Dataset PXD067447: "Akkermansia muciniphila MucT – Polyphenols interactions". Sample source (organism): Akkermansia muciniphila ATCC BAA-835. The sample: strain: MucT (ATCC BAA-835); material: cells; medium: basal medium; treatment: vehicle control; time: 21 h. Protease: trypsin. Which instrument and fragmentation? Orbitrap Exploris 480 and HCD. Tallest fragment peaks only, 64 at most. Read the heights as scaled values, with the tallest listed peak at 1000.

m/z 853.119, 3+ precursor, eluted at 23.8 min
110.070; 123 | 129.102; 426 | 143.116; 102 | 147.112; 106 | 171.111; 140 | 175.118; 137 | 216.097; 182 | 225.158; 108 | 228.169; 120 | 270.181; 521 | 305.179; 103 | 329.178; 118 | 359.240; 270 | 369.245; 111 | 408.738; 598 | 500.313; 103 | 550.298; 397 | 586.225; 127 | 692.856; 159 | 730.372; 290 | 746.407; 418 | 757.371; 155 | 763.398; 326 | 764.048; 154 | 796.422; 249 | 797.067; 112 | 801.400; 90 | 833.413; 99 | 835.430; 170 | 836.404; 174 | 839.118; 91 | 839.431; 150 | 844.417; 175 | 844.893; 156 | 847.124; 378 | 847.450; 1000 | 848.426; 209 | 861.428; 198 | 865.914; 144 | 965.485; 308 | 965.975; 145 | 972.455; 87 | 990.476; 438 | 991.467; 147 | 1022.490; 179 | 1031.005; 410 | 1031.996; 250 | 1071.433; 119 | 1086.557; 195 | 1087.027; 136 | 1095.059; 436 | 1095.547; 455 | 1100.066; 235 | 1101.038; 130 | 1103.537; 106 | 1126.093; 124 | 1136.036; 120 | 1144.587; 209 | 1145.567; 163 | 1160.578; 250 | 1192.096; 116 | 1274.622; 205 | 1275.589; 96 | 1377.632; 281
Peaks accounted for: 175.118 -> y1, 359.240 -> y3, 408.738 -> y7^2+, 550.298 -> y10^2+, 692.856 -> y12^2+, 965.485 -> y17^2+, 1031.005 -> y18^2+, 1095.059 -> y19^2+, 1144.587 -> y20^2+, 763.398 -> y20^3+, 796.422 -> y21^3+, 171.111 -> b2, 270.181 -> b3, 369.245 -> b4, 1100.066 -> b20^2+, 1192.096 -> b22^2+, 1022.490 -> y18-NH3^2+, 1086.557 -> y19-NH3^2+, 143.116 -> a2, 847.124 -> precursor-H2O^3+, 847.450 -> precursor-NH3^3+, 228.169 -> int(VK)
Top hit: GLVVKMTVSEEREPADVSRDLAR 0.90
Formula: C107H185N33O37S | Matched intensity: 47% | Cleavages seen: 10 of 22 | Protein: Adenylate kinase (adk, B2UQN1) | Protein positions: 187-209 | Residues whose order the peaks leave open: G1-L2, T7-E11, R12-E13, P14-D16, V17-D20, L21-A22